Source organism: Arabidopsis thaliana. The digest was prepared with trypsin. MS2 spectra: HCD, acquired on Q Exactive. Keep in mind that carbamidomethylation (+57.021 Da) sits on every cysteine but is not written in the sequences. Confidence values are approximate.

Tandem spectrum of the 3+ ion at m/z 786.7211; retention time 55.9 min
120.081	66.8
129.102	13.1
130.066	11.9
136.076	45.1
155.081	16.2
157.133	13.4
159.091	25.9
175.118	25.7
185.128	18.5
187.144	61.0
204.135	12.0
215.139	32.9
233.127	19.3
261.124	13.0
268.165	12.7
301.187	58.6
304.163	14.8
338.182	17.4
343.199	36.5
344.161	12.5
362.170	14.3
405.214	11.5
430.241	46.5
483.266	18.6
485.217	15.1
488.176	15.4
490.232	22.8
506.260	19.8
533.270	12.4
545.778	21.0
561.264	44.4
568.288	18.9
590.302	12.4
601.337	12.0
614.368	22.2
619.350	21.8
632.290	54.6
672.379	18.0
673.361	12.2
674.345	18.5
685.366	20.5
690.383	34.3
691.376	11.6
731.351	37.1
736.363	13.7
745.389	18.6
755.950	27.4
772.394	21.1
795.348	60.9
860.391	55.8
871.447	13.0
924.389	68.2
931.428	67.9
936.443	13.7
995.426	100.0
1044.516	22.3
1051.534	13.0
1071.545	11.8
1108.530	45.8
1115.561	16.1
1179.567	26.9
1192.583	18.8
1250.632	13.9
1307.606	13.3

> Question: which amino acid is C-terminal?
R, that is, arginine.

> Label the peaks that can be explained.
y(1) 175.12, y(2) 338.18, y(3) 485.22, y(4) 632.29, y(5) 795.35, y(6) 924.39, y(7) 995.43, y(11) 1307.61, b(2) 215.14, b(3) 343.20, b(4) 506.26, b(5) 619.35, b(6) 690.38, b(9) 1051.53, b(12) 1250.63, y(4)-CH4SO 568.29, y(5)-CH4SO 731.35, y(6)-CH4SO 860.39, y(7)-CH4SO 931.43, y(8)-CH4SO 1044.52, b(5)-H2O 601.34, b(6)-H2O 672.38, b(6)-NH3 673.36, a(2) 187.14, internal LA-CO 157.13, internal LA 185.13, internal PY-CO 233.13, internal PY 261.12, internal PYT-H2O 344.16, internal PYT 362.17, internal LQY 405.21, internal PYTGA 490.23, internal PYTGAA 561.26, imm F 120.08, imm Y 136.08

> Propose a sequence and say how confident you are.
TLQYLAPYTGAALAEYFM[Oxidation]YR
Confidence in the match: confident

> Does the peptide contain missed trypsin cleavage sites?
Zero.

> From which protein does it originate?
ATP synthase subunit alpha, chloroplastic (atpA, P56757), residues 234 to 253.

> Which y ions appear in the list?
y1, y2, y3, y4, y5, y6, y7 and y11.

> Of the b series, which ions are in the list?
b2, b3, b4, b5, b6, b9 and b12.